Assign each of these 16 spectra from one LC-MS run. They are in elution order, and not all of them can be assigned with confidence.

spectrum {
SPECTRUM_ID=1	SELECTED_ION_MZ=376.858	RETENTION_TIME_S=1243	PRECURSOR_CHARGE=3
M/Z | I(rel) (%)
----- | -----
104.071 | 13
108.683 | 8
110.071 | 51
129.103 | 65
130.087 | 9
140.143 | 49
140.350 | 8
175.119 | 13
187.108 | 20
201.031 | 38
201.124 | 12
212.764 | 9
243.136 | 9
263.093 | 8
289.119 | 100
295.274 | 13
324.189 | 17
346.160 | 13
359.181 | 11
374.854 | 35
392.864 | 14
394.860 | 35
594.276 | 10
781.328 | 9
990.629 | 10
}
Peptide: no reliable match

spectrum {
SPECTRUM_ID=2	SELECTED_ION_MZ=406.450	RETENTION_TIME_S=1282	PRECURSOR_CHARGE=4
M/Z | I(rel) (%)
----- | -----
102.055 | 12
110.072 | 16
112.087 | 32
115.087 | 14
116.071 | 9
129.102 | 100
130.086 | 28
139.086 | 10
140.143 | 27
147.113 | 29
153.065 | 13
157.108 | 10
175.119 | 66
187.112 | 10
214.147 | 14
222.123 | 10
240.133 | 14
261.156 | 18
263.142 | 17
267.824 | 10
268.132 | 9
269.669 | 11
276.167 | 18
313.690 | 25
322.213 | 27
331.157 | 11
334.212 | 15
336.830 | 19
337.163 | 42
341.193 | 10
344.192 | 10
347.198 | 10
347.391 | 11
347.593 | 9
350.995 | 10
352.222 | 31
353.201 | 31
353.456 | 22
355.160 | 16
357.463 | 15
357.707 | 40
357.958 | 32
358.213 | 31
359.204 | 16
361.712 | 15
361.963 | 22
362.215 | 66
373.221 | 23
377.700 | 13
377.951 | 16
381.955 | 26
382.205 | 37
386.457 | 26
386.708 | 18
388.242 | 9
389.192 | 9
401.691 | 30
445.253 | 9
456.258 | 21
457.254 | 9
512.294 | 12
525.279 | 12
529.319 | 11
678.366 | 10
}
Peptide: none found

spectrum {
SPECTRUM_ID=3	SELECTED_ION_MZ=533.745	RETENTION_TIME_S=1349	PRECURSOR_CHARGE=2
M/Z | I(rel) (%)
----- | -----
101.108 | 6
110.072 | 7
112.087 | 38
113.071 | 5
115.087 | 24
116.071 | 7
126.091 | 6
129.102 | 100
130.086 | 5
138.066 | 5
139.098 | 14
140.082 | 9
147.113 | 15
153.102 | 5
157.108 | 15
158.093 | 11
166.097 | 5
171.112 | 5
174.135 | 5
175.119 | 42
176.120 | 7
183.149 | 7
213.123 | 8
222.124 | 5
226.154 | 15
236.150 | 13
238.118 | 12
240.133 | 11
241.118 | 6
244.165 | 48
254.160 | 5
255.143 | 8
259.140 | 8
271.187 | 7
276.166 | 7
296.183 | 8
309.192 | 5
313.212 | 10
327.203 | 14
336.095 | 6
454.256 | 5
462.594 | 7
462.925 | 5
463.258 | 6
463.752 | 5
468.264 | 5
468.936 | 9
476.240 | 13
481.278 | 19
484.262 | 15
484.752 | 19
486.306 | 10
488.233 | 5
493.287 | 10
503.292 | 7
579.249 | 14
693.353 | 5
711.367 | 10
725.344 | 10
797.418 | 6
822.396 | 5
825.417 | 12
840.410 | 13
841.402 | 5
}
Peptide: KEETPGT(ph)PK
How sure: 99%
Close rivals: none
Molecular formula: C42H72N11O19P
Calculated monoisotopic mass: 1065.4744 Da
Interpreted peaks: 101.11: a(1); 129.10: y(1)-18; 130.09: y(1)-17; 147.11: y(1); 226.15: y(2)-18; 240.13: b(2)-18; 241.12: b(2)-17; 244.17: y(2); 327.20: y(3)-98; 336.10: PGT(ph) internal; 481.28: y(5)-98; 484.75: precursor-98(2+); 488.23: b(4); 579.25: y(5); 711.37: y(7)-98; 725.34: b(7)-98; 822.40: b(8)-98; 840.41: y(8)-98

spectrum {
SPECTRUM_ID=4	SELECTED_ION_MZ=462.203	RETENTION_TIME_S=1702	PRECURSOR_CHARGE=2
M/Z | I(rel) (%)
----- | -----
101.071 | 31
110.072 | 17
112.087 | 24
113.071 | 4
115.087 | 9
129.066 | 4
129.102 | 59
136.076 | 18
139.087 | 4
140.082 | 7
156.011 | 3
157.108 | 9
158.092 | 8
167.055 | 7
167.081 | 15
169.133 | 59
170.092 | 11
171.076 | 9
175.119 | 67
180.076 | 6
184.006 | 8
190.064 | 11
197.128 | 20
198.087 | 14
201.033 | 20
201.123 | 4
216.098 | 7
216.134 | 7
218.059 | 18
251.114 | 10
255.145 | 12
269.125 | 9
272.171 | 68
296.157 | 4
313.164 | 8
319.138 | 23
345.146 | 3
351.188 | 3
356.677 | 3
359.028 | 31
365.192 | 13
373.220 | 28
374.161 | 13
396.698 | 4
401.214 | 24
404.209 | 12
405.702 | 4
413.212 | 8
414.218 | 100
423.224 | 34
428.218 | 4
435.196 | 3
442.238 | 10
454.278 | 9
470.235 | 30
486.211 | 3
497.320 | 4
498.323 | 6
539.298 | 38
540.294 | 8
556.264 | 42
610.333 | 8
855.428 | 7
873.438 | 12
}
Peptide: QSAPS(ph)PTR
How sure: 85%
Close rivals: none
Molecular formula: C34H59N12O16P
Calculated monoisotopic mass: 922.3910 Da
Interpreted peaks: 101.07: a(1); 112.09: imm(R-17); 157.11: y(1)-18; 158.09: y(1)-17; 175.12: y(1); 198.09: b(2)-18; 216.10: b(2); 269.13: b(3)-18; 319.14: y(5)(2+); 373.22: y(3); 413.21: precursor-98(2+); 442.24: y(4)-98; 539.30: y(5)-98; 610.33: y(6)-98

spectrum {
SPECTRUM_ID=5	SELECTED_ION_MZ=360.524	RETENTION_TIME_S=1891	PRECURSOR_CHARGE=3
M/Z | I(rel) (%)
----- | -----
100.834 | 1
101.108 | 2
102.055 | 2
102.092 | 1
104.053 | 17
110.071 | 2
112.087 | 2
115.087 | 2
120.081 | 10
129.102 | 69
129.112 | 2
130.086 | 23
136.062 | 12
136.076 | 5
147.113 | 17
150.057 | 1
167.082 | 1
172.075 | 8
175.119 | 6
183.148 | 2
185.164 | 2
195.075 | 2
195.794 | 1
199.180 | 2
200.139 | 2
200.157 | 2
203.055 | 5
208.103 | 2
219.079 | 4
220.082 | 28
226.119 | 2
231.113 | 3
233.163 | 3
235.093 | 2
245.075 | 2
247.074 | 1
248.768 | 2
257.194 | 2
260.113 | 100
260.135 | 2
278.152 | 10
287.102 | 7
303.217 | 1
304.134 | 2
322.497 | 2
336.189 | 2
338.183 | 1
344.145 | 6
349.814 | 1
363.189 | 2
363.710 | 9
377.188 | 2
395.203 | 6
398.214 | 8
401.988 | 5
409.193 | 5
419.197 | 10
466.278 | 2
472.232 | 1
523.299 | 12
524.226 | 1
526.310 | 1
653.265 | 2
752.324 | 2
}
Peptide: AKKVEDMMK
How sure: 98%
Close rivals: none
Molecular formula: C45H82N12O14S2
Calculated monoisotopic mass: 1078.5515 Da
Interpreted peaks: 101.11: imm(K); 102.06: imm(E); 104.05: imm(M); 129.10: y(1)-18; 130.09: y(1)-17; 147.11: y(1); 200.14: b(2); 278.15: y(2); 336.19: b(6)(2+); 409.19: y(3); 524.23: y(4); 653.27: y(5); 752.32: y(6)

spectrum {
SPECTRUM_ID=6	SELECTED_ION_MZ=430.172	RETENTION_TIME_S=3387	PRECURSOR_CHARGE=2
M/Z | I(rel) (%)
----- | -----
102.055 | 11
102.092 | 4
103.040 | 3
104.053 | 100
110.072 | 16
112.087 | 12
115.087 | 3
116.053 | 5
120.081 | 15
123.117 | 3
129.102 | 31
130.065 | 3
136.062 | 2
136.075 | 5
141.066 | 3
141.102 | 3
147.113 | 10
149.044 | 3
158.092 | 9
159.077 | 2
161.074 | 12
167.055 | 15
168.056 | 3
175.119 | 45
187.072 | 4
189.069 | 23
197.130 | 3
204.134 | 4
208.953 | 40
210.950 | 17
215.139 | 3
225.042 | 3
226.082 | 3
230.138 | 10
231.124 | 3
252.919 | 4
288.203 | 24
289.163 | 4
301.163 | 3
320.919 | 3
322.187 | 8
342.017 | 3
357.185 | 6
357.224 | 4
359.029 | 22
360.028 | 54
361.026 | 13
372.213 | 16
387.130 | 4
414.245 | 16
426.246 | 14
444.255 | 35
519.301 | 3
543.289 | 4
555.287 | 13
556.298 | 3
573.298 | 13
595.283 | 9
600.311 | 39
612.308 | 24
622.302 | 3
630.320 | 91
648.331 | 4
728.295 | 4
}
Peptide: MGESS(ph)LR
How sure: 70%
Close rivals: MGES(ph)SLR [25%]
The site of the modification is ambiguous.
Interpreted peaks, assuming the first: 102.06: imm(E); 104.05: imm(M); 112.09: imm(R-17); 158.09: y(1)-17; 159.08: GE-28 internal; 161.07: a(2); 175.12: y(1); 187.07: GE internal; 189.07: b(2); 288.20: y(2); 357.22: y(3)-98; 387.13: b(4)-18; 444.26: y(4)-98; 573.30: y(5)-98; 630.32: y(6)-98; 728.30: y(6)

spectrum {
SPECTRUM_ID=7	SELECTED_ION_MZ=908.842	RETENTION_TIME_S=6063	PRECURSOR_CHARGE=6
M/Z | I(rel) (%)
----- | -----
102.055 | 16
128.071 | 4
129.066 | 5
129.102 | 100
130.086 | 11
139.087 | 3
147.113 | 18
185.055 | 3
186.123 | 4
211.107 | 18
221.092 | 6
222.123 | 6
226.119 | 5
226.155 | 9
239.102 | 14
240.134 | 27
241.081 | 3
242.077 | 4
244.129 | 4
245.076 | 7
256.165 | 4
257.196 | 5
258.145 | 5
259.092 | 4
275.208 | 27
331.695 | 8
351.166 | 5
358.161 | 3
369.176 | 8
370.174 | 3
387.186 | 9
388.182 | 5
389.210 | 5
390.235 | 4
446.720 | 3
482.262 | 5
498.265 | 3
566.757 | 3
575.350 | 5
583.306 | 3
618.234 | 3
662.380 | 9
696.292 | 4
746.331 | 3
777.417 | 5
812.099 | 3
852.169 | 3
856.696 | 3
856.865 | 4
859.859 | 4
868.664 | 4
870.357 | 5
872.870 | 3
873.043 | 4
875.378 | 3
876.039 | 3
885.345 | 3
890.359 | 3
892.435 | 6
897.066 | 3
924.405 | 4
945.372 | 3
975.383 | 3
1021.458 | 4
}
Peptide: not identified

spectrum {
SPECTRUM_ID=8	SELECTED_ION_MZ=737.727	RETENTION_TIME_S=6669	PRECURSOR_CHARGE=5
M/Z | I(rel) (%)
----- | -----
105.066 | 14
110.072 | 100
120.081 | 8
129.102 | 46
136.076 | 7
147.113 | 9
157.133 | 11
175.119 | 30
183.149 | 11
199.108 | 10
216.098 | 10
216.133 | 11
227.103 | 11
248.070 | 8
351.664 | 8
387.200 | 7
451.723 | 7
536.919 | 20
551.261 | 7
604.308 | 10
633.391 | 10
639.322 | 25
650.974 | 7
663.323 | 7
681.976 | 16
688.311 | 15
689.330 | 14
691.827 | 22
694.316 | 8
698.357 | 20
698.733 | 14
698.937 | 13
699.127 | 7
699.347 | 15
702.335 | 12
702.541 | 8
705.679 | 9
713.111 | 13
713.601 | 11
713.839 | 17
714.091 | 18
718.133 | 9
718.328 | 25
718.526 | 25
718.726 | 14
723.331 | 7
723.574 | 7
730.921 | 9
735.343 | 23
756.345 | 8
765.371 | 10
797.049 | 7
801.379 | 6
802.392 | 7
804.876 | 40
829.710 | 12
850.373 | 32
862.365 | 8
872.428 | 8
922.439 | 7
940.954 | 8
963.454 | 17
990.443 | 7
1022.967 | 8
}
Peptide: unassigned

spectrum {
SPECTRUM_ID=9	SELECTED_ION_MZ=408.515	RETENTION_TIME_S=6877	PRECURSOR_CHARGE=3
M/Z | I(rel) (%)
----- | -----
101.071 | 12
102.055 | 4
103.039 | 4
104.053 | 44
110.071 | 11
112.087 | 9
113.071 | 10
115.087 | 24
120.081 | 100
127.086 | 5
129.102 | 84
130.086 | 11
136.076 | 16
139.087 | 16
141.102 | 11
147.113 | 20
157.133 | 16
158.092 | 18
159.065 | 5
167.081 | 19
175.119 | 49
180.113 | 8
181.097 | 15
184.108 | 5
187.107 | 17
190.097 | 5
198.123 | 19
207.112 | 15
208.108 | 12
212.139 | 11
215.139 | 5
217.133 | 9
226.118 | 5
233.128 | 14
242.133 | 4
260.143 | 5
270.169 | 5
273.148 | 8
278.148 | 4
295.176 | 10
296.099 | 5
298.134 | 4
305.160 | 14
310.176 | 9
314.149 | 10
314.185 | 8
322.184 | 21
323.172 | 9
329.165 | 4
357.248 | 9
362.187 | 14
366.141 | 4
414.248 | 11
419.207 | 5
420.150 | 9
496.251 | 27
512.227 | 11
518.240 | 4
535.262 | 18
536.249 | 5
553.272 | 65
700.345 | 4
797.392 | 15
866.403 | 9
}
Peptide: MKS(ph)PFGSSFR
How sure: 95%
Close rivals: none
Molecular formula: C51H79N14O17PS
Calculated monoisotopic mass: 1222.5206 Da
Interpreted peaks: 104.05: imm(M); 112.09: imm(R-17); 120.08: imm(F); 158.09: y(1)-17; 175.12: y(1); 242.13: b(2)-18; 260.14: b(2); 296.10: KS(ph) internal; 305.16: y(2)-17; 322.18: y(2); 329.17: b(3)-98; 496.25: y(4); 535.26: y(5)-18; 536.25: y(5)-17; 553.27: y(5); 700.35: y(6); 797.39: y(7); 866.40: y(8)-98

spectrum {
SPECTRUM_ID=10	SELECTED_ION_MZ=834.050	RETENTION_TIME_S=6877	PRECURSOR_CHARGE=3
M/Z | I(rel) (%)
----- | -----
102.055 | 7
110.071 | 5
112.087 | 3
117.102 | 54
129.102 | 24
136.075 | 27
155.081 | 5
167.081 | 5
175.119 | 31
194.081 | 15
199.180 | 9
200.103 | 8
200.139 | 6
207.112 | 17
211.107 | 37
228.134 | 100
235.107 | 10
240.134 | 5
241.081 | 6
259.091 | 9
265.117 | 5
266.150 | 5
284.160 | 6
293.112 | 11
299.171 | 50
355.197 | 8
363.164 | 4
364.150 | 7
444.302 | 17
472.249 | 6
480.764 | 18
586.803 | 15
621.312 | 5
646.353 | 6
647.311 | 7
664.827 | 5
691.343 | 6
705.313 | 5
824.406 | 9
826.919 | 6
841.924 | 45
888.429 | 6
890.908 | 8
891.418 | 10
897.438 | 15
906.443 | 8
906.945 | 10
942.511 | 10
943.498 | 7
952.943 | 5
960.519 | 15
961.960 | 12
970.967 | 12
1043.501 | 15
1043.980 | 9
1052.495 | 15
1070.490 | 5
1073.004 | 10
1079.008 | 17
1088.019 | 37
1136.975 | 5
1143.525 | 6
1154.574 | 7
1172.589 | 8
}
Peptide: no reliable match

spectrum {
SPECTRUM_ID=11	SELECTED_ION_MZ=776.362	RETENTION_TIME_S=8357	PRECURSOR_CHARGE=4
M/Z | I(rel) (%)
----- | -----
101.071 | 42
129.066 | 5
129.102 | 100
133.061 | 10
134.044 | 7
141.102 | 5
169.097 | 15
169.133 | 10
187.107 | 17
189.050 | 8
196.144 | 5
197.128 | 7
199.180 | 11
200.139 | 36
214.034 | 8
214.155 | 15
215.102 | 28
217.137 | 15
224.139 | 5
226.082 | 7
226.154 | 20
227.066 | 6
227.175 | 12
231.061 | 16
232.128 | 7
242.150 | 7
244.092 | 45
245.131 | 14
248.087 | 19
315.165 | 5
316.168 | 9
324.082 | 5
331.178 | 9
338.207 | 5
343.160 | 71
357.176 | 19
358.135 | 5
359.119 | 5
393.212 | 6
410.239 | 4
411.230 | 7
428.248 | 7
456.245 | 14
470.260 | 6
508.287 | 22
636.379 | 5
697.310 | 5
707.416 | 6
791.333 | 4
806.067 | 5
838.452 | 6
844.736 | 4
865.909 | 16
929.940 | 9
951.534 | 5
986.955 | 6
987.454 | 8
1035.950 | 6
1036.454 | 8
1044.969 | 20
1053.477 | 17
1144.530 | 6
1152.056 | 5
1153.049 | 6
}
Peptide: VDQIIMAKPAGGPKPPS(ph)GKKDWDDDQND
How sure: 90%
Close rivals: none
Molecular formula: C130H205N36O48PS
Calculated monoisotopic mass: 3101.4165 Da
Interpreted peaks: 101.07: imm(Q); 134.04: y(1); 187.11: a(2); 215.10: b(2); 231.06: y(2)-17; 248.09: y(2); 315.17: a(3); 316.17: IMA internal; 331.18: MAK internal; 343.16: b(3); 357.18: DQI internal; 358.14: y(3)-18; 359.12: y(3)-17; 428.25: a(4); 456.25: b(4); 470.26: DQII internal; 508.29: PAGGPK internal; 1053.48: y(20)-98(2+); 1153.05: y(22)-98(2+)

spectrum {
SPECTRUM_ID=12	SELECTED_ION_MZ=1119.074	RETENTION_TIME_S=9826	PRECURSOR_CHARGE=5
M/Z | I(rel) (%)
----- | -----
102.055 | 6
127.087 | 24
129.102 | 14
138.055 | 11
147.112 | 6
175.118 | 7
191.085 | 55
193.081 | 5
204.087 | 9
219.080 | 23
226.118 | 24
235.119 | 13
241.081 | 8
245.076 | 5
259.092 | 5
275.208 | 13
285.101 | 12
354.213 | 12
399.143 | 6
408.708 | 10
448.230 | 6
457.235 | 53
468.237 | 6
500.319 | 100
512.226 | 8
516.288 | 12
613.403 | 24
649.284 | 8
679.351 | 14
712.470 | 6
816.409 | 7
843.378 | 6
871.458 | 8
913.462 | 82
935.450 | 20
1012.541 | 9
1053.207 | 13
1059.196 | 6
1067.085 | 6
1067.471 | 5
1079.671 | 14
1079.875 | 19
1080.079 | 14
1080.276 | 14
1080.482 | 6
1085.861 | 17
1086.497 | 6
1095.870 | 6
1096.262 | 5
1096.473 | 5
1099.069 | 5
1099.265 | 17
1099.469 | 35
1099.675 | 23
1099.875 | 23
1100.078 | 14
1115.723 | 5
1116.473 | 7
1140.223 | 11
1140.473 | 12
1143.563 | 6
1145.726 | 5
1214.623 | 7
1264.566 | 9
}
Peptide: no reliable match

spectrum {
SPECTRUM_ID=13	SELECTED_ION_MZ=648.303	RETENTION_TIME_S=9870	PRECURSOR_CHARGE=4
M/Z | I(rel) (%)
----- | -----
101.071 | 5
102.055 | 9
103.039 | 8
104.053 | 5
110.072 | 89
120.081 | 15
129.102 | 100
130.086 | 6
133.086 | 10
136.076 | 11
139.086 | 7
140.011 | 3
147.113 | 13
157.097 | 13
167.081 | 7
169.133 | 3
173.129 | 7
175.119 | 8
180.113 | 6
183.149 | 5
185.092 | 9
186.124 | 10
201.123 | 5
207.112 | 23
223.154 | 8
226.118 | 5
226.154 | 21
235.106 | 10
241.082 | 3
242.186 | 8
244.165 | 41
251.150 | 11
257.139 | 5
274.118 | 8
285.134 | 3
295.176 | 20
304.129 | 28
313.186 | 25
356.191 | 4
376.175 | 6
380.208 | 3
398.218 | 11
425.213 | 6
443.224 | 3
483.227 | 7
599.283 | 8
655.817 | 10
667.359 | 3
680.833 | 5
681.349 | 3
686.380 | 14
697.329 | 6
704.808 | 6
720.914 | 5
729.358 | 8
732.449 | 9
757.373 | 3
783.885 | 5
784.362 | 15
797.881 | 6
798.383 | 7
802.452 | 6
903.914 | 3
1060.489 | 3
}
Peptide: none found

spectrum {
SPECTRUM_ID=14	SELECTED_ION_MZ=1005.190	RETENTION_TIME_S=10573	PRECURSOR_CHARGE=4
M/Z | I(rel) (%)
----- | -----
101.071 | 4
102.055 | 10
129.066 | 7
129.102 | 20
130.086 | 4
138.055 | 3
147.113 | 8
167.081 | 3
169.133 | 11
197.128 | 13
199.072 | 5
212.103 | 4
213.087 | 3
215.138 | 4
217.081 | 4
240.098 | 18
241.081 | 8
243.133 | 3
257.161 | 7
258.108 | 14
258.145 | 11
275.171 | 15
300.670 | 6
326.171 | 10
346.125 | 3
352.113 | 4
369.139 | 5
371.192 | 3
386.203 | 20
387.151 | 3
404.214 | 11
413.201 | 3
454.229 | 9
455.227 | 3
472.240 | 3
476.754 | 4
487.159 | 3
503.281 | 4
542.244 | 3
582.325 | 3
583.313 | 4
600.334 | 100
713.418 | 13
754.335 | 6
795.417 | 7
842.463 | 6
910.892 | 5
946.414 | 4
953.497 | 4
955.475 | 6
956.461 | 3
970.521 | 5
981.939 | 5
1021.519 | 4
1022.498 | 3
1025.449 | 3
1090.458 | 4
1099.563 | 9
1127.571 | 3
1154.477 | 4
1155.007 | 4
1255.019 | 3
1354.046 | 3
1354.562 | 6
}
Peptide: unidentified

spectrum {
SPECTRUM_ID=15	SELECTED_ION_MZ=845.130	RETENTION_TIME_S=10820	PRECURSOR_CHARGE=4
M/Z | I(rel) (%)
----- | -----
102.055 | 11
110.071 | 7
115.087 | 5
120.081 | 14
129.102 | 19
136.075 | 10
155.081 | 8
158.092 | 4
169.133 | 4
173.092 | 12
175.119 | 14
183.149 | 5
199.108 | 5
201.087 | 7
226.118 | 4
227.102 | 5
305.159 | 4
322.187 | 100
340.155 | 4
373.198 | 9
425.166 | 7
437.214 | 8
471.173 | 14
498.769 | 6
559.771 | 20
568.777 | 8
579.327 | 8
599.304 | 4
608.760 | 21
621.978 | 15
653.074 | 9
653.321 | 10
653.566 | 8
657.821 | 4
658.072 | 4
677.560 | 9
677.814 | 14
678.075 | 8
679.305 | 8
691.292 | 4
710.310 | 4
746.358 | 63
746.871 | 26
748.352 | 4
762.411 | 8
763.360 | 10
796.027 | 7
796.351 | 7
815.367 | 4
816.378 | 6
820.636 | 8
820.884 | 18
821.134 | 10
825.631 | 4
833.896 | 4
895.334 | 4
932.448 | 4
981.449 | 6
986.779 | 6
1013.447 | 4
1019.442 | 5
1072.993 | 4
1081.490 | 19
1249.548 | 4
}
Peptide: EAPEEDPRLPDNFRPPGEDFRS(ph)PPDDFR
How sure: 90%
Close rivals: none
Molecular formula: C144H210N41O52P
Calculated monoisotopic mass: 3376.4786 Da
Interpreted peaks: 102.06: a(1); 120.08: imm(F); 155.08: PG internal; 158.09: y(1)-17; 173.09: a(2); 175.12: y(1); 199.11: PE-28 internal; 201.09: b(2); 227.10: PE internal; 305.16: y(2)-17; 322.19: y(2); 425.17: PPDD internal; 437.21: y(3); 471.17: FRS(ph) internal; 559.77: y(9)-98(2+); 579.33: PRLPD internal; 608.76: y(9)(2+); 710.31: y(17)(3+); 815.37: y(7)-98; 820.64: precursor-98(4+); 820.88: precursor-98(4+) isotope; 821.13: precursor-98(4+) 2nd isotope; 833.90: b(14)(2+); 895.33: y(7)-18; 1019.44: b(26)(3+); 1081.49: b(19)(2+)

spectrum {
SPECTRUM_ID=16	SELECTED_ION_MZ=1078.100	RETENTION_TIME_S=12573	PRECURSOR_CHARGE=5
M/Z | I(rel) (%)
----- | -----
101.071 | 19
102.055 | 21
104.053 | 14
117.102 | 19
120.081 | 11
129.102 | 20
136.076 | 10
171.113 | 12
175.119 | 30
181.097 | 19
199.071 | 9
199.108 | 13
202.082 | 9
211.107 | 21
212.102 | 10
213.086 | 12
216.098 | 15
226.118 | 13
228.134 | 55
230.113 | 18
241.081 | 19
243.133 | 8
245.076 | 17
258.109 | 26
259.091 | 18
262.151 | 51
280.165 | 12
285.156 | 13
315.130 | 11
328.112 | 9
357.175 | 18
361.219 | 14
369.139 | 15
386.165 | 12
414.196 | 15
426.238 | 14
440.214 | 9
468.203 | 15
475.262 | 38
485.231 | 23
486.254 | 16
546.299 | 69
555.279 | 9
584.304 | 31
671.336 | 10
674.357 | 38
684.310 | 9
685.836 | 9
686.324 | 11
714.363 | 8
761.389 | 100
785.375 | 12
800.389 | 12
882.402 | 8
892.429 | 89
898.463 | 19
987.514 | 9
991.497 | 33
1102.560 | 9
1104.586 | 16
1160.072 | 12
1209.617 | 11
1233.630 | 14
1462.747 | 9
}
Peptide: unidentified

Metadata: Sample organism: Homo sapiens. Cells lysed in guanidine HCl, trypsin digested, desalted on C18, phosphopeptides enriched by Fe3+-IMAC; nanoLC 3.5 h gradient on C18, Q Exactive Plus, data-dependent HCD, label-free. Conditions of this sample: health: multiple myeloma; strain: AMO-1; extract: phosphopeptide enrichment (Fe3+-IMAC). The proteins underwent trypsin digestion. Run on Q Exactive Plus, fragmented with HCD.